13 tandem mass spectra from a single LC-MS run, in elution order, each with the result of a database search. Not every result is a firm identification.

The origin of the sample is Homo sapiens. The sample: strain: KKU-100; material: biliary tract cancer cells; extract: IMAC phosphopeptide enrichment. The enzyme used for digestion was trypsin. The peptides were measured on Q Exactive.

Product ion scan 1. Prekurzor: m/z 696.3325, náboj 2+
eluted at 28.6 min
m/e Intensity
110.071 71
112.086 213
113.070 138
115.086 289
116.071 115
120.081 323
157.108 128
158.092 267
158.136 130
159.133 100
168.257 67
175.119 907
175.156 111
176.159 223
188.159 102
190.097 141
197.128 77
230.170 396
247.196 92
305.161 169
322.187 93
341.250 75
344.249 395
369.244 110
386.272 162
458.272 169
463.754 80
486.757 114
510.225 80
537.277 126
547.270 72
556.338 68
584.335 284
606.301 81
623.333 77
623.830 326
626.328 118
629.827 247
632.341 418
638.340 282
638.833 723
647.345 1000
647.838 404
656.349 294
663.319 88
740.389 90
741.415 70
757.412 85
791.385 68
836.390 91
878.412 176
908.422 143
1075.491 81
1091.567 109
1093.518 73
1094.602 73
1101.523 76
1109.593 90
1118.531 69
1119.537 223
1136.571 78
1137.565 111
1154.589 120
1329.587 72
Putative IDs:
* [+229.1629]-RSQSS[+79.9663]SQFR (high)
Explained intensity: 38%
Neutral mass: 1390.650 Da
Peak labels: 175.119 is y1, 322.187 is y2, 537.277 is y4, 386.272 is b1, 157.108 is y1-H2O, 158.092 is y1-NH3, 305.161 is y2-NH3, 606.301 is y5-H3PO4, 908.422 is y8-H3PO4, 584.335 is b3-NH3, 757.412 is b5-H3PO4, 486.757 is b7-H3PO4++, 647.345 is p-H3PO4++, 112.086 is Imm-R-NH3, 120.081 is Imm-F, 230.170 is intact tag

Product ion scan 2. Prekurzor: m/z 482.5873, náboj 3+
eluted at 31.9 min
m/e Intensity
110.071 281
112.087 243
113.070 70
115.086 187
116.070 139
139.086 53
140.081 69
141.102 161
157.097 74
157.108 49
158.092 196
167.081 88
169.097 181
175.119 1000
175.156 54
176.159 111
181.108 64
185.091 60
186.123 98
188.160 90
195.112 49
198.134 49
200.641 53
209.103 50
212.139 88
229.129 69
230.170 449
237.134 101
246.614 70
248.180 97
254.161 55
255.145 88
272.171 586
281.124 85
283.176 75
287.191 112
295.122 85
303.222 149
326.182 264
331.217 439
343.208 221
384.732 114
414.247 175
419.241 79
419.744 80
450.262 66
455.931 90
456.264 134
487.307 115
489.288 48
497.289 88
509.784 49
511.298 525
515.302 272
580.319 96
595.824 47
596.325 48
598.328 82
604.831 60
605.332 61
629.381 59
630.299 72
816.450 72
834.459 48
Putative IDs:
* [+229.1629]-TPSPRS[+79.9663]PAPAR (high)
* [+229.1629]-TPS[+79.9663]PRSPAPAR (very low)
Explained intensity: 58%
Neutral mass: 1444.740 Da
Peak labels (best match): 175.119 is y1, 343.208 is y3, 414.247 is y4, 511.298 is y5, 331.217 is b1, 515.302 is b3, 384.732 is b5++, 157.108 is y1-H2O, 158.092 is y1-NH3, 229.129 is y2-NH3, 326.182 is y3-NH3, 580.319 is y6-H3PO4, 497.289 is b3-H2O, 419.241 is b6-H3PO4++, 303.222 is a1, 487.307 is a3, 141.102 is int(PA-CO), 157.097 is int(PS-CO), 167.081 is int(PS-H2O), 169.097 is int(PA), 185.091 is int(PS), 254.161 is int(PR), 112.087 is Imm-R-NH3, 230.170 is intact tag, 419.744 is b6-H3PO4++ M+1

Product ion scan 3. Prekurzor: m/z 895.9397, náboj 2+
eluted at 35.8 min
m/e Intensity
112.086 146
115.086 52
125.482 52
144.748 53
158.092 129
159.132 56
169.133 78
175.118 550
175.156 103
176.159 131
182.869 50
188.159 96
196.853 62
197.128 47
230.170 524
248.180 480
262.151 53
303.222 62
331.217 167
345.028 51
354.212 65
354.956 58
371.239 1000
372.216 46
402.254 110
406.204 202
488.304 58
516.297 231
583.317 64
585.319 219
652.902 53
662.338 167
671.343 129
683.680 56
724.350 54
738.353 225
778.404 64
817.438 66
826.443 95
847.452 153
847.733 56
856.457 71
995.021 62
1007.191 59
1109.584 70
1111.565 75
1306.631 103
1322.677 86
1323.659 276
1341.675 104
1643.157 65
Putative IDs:
* [+229.1629]-TANS[+79.9663]PGSGARPDPVR (moderate)
* [+229.1629]-TANSPGS[+79.9663]GARPDPVR (very low)
Neutral mass: 1789.865 Da
Peak labels (best match): 175.118 is y1, 371.239 is y3, 583.317 is y5, 331.217 is b1, 402.254 is b2, 516.297 is b3, 158.092 is y1-NH3, 354.212 is y3-NH3, 585.319 is b4-H3PO4, 303.222 is a1, 488.304 is a3, 112.086 is Imm-R-NH3, 230.170 is intact tag

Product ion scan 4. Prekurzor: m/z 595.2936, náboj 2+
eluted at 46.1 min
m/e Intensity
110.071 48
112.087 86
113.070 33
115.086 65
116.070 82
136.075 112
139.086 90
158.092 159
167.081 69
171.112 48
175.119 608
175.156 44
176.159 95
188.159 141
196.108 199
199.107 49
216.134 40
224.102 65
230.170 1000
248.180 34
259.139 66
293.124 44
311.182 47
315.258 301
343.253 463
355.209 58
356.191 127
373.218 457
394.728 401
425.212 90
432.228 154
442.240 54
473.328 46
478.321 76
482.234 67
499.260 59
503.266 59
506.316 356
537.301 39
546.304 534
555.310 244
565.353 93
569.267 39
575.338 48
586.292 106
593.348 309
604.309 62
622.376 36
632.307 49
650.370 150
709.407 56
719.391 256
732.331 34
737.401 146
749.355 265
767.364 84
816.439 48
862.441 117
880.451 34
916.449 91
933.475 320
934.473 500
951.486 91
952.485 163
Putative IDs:
* [+229.1629]-LYSGS[+79.9663]PTR (very high)
Explained intensity: 60%
Neutral mass: 1188.573 Da
Peak labels: 175.119 is y1, 373.218 is y3, 343.253 is b1, 506.316 is b2, 593.348 is b3, 650.370 is b4, 158.092 is y1-NH3, 259.139 is y2-NH3, 355.209 is y3-H2O, 356.191 is y3-NH3, 442.240 is y4-H3PO4, 499.260 is y5-H3PO4, 749.355 is y7-H3PO4, 575.338 is b3-H2O, 719.391 is b5-H3PO4, 816.439 is b6-H3PO4, 315.258 is a1, 478.321 is a2, 565.353 is a3, 622.376 is a4, 546.304 is p-H3PO4++, 586.292 is p-H2O++, 171.112 is int(PT-CO), 199.107 is int(PT), 112.087 is Imm-R-NH3, 136.075 is Imm-Y, 230.170 is intact tag

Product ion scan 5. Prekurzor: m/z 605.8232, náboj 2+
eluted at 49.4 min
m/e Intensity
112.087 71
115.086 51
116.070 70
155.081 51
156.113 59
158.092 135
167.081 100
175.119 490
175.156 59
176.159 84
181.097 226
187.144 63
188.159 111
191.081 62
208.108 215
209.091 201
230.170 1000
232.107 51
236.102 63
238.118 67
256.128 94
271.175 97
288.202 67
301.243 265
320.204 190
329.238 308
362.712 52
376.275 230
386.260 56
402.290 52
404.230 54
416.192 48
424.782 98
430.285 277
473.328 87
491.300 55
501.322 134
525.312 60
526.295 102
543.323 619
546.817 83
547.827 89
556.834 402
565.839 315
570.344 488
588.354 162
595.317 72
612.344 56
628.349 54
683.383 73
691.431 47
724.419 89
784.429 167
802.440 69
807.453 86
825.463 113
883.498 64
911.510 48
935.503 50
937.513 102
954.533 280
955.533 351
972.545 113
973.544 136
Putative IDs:
* [+229.1629]-VTAS[+79.9663]PGTLR (very high)
Explained intensity: 55%
Neutral mass: 1209.632 Da
Peak labels: 175.119 is y1, 288.202 is y2, 543.323 is y5, 329.238 is b1, 430.285 is b2, 501.322 is b3, 158.092 is y1-NH3, 271.175 is y2-NH3, 525.312 is y5-H2O, 526.295 is y5-NH3, 612.344 is y6-H3PO4, 683.383 is y7-H3PO4, 784.429 is y8-H3PO4, 570.344 is b4-H3PO4, 724.419 is b6-H3PO4, 825.463 is b7-H3PO4, 301.243 is a1, 402.290 is a2, 473.328 is a3, 556.834 is p-H3PO4++, 155.081 is int(PG), 238.118 is int(PGT-H2O), 256.128 is int(PGT), 112.087 is Imm-R-NH3, 230.170 is intact tag

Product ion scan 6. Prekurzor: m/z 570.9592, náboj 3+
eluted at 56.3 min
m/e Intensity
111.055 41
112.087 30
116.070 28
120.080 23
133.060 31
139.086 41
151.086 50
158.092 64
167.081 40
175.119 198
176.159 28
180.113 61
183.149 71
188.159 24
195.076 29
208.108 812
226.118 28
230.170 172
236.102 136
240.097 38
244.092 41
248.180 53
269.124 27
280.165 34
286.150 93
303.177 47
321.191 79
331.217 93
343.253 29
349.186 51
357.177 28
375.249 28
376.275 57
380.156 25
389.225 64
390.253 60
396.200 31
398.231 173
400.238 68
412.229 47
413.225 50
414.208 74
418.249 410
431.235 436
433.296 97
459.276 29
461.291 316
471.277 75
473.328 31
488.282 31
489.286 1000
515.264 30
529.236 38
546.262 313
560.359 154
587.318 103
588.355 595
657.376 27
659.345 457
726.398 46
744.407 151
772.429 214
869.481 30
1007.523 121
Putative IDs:
* [+229.1629]-TSAVSS[+79.9663]PLLDQQR (high)
* [+229.1629]-TSAVS[+79.9663]SPLLDQQR (very low)
Explained intensity: 66%
Neutral mass: 1709.856 Da
Peak labels (best match): 175.119 is y1, 303.177 is y2, 431.235 is y3, 546.262 is y4, 659.345 is y5, 772.429 is y6, 869.481 is y7, 331.217 is b1, 418.249 is b2, 489.286 is b3, 588.355 is b4, 158.092 is y1-NH3, 286.150 is y2-NH3, 413.225 is y3-H2O, 414.208 is y3-NH3, 529.236 is y4-NH3, 400.238 is b2-H2O, 471.277 is b3-H2O, 657.376 is b5-H2O, 744.407 is b6-H3PO4, 390.253 is a2, 461.291 is a3, 560.359 is a4, 244.092 is int(DQ), 357.177 is int(LDQ), 112.087 is Imm-R-NH3, 230.170 is intact tag

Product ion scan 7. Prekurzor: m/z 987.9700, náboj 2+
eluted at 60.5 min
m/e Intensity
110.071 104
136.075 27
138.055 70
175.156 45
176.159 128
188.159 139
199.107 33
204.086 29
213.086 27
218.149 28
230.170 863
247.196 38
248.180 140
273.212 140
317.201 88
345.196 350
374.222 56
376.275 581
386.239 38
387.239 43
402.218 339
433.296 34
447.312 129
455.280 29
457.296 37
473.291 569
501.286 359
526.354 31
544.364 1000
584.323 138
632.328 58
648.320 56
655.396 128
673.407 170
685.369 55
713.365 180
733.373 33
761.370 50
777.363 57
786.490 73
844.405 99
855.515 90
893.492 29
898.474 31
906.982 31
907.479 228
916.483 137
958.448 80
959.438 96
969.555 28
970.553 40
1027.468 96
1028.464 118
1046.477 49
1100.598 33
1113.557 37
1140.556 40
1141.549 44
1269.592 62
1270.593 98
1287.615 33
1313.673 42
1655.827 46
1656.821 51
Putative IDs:
* [+229.1629]-DGVM[+15.9949]EMNS[+79.9663]IEPAK[+229.1629] (high)
* [+229.1629]-DGVMEM[+15.9949]NS[+79.9663]IEPAK[+229.1629] (very low)
Explained intensity: 68%
Neutral mass: 1973.925 Da
Peak labels (best match): 376.275 is y1, 447.312 is y2, 544.364 is y3, 673.407 is y4, 786.490 is y5, 345.196 is b1, 402.218 is b2, 501.286 is b3, 648.320 is b4, 777.363 is b5, 526.354 is y3-H2O, 655.396 is y4-H2O, 855.515 is y6-H3PO4, 969.555 is y7-H3PO4, 1100.598 is y8-H3PO4, 584.323 is b4-CH4SO, 713.365 is b5-CH4SO, 844.405 is b6-CH4SO, 958.448 is b7-CH4SO, 317.201 is a1, 374.222 is a2, 473.291 is a3, 230.170 is intact tag

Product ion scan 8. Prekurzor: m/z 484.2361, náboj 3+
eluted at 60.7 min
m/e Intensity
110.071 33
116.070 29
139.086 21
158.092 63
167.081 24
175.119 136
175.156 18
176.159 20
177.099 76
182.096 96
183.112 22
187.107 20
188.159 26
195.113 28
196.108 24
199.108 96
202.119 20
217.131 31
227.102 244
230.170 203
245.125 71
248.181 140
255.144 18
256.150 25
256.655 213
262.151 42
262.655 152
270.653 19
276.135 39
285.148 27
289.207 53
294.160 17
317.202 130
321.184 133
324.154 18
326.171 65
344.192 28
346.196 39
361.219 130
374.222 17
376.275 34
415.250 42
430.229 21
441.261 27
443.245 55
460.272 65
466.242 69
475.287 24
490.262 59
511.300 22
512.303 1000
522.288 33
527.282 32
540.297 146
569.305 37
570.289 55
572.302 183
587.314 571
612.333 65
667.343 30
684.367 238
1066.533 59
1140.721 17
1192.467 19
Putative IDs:
* [+229.1629]-SWS[+79.9663]PPPEVSR (very high)
Explained intensity: 39%
Neutral mass: 1449.686 Da
Peak labels: 175.119 is y1, 262.151 is y2, 361.219 is y3, 490.262 is y4, 587.314 is y5, 294.160 is y5++, 684.367 is y6, 317.202 is b1, 158.092 is y1-NH3, 245.125 is y2-NH3, 344.192 is y3-NH3, 569.305 is y5-H2O, 570.289 is y5-NH3, 667.343 is y6-NH3, 572.302 is b3-H3PO4, 289.207 is a1, 475.287 is a2, 324.154 is int(PPE), 326.171 is int(PEV), 230.170 is intact tag

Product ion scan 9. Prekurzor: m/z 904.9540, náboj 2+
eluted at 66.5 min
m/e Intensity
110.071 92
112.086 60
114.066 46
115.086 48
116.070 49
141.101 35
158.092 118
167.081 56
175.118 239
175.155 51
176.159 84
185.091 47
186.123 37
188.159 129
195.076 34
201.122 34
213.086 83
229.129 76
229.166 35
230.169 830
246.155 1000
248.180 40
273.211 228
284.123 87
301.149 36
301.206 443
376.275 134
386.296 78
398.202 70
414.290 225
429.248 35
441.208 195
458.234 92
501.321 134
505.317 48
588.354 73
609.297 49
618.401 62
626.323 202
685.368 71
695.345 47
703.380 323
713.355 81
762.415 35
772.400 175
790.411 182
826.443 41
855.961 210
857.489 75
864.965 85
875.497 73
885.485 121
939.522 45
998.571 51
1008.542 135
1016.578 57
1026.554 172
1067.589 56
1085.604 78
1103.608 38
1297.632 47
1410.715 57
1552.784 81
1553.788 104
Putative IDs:
* [+229.1629]-ALSSDS[+79.9663]ILSPAPDAR (high)
Explained intensity: 74%
Neutral mass: 1807.893 Da
Peak labels: 175.118 is y1, 246.155 is y2, 458.234 is y4, 626.323 is y6, 713.355 is y7, 826.443 is y8, 939.522 is y9, 301.206 is b1, 414.290 is b2, 501.321 is b3, 588.354 is b4, 703.380 is b5, 158.092 is y1-NH3, 229.129 is y2-NH3, 441.208 is y4-NH3, 609.297 is y6-NH3, 695.345 is y7-H2O, 1008.542 is y10-H3PO4, 1297.632 is y13-H3PO4, 1410.715 is y14-H3PO4, 685.368 is b5-H2O, 772.400 is b6-H3PO4, 885.485 is b7-H3PO4, 998.571 is b8-H3PO4, 1085.604 is b9-H3PO4, 273.211 is a1, 386.296 is a2, 855.961 is p-H3PO4++, 167.081 is int(SP-H2O), 185.091 is int(SP), 201.122 is int(LS), 213.086 is int(PD), 284.123 is int(APD), 112.086 is Imm-R-NH3, 230.169 is intact tag

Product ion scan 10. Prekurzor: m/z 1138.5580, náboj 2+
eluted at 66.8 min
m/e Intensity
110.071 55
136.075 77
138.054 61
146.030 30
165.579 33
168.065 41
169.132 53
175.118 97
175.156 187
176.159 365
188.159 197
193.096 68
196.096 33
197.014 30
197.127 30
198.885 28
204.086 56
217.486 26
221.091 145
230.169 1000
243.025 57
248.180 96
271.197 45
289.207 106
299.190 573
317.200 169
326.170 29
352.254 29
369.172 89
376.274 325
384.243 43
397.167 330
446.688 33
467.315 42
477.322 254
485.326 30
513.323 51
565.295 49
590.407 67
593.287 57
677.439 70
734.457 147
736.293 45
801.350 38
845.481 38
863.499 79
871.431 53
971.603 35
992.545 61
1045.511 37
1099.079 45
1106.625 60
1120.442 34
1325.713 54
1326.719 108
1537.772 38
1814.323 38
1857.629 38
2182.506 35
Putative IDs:
* [+229.1629]-S[+79.9663]PVENDGYIEEGSITK[+229.1629] (high)
* [+229.1629]-SPVENDGY[+79.9663]IEEGSITK[+229.1629] (very low)
Explained intensity: 44%
Neutral mass: 2275.101 Da
Peak labels (best match): 376.274 is y1, 477.322 is y2, 590.407 is y3, 677.439 is y4, 734.457 is y5, 863.499 is y6, 992.545 is y7, 1325.713 is y10, 397.167 is b1, 593.287 is b3, 845.481 is y6-H2O, 369.172 is a1, 565.295 is a3, 326.170 is int(PVE), 136.075 is Imm-Y, 230.169 is intact tag

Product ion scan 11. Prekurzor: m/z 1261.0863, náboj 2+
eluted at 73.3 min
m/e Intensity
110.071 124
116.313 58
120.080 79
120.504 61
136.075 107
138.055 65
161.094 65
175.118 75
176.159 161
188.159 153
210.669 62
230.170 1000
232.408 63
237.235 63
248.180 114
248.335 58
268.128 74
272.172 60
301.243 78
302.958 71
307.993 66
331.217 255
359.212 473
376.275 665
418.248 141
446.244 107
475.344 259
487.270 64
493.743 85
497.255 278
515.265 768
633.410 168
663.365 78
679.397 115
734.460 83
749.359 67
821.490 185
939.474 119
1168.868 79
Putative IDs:
* [+229.1629]-ESS[+79.9663]PLYS[+79.9663]PTFSDSTSAVK[+229.1629] (low)
* [+229.1629]-ESS[+79.9663]PLYSPTFS[+79.9663]DSTSAVK[+229.1629] (very low)
* [+229.1629]-ESS[+79.9663]PLY[+79.9663]SPTFSDSTSAVK[+229.1629] (very low)
* [+229.1629]-ESS[+79.9663]PLYSPT[+79.9663]FSDSTSAVK[+229.1629] (very low)
Neutral mass: 2520.158 Da
Peak labels (best match): 376.275 is y1, 475.344 is y2, 633.410 is y4, 734.460 is y5, 821.490 is y6, 359.212 is b1, 446.244 is b2, 515.265 is b3-H3PO4, 331.217 is a1, 418.248 is a2, 120.080 is Imm-F, 136.075 is Imm-Y, 230.170 is intact tag

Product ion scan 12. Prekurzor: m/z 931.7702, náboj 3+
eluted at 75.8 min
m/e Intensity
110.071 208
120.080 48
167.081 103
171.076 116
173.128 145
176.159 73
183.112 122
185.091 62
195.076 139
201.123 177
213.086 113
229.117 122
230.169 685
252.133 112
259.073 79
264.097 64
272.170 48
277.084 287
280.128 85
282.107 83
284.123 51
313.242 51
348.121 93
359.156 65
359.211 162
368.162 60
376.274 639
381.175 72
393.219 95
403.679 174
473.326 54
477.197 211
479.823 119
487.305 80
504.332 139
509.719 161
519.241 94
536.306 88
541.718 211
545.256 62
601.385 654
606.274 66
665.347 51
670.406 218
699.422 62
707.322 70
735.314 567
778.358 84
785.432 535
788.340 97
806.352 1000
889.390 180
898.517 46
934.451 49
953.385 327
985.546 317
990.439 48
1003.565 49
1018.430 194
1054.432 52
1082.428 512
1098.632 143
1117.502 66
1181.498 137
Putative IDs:
* [+229.1629]-EC[+57.0215]SEAM[+15.9949]EVETSVISIDS[+79.9663]PQK[+229.1629] (very high)
Explained intensity: 74%
Neutral mass: 2792.289 Da
Peak labels: 376.274 is y1, 504.332 is y2, 601.385 is y3, 359.211 is b1, 519.241 is b2, 606.274 is b3, 735.314 is b4, 806.352 is b5, 953.385 is b6, 1082.428 is b7, 1181.498 is b8, 487.305 is y2-NH3, 670.406 is y4-H3PO4, 785.432 is y5-H3PO4, 393.219 is y5-H3PO4++, 898.517 is y6-H3PO4, 985.546 is y7-H3PO4, 1098.632 is y8-H3PO4, 788.340 is b5-H2O, 889.390 is b6-CH4SO, 1018.430 is b7-CH4SO, 1117.502 is b8-CH4SO, 707.322 is a4, 778.358 is a5, 1054.432 is a7, 173.128 is int(IS-CO), 183.112 is int(IS-H2O), 201.123 is int(IS), 229.117 is int(EV), 259.073 is int(M[+15.9949]E-H2O), 277.084 is int(M[+15.9949]E), 348.121 is int(EAM[+15.9949]), 230.169 is intact tag

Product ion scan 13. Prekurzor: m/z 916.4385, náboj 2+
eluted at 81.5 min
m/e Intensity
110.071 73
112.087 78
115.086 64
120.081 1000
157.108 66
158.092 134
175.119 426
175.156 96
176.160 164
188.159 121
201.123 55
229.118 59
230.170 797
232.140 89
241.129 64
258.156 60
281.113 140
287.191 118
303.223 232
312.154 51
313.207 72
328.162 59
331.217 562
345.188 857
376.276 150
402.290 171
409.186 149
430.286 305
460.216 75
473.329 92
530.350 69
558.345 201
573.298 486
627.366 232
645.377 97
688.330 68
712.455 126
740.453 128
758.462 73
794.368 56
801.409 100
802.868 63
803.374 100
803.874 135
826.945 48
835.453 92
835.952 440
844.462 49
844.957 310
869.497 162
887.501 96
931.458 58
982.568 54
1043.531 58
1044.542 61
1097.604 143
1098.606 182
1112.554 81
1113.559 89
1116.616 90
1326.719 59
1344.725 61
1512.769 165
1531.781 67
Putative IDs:
* [+229.1629]-TVQS[+79.9663]LEIDLDSM[+15.9949]R (very high)
Explained intensity: 55%
Neutral mass: 1830.862 Da
Peak labels: 175.119 is y1, 409.186 is y3, 331.217 is b1, 430.286 is b2, 558.345 is b3, 157.108 is y1-H2O, 158.092 is y1-NH3, 258.156 is y2-CH4SO, 345.188 is y3-CH4SO, 460.216 is y4-CH4SO, 573.298 is y5-CH4SO, 688.330 is y6-CH4SO, 801.409 is y7-CH4SO, 1043.531 is y9-CH4SO, 627.366 is b4-H3PO4, 740.453 is b5-H3PO4, 869.497 is b6-H3PO4, 982.568 is b7-H3PO4, 1097.604 is b8-H3PO4, 303.223 is a1, 402.290 is a2, 530.350 is a3, 112.087 is Imm-R-NH3, 230.170 is intact tag, 1044.542 is y9-CH4SO M+1, 1098.606 is b8-H3PO4 M+1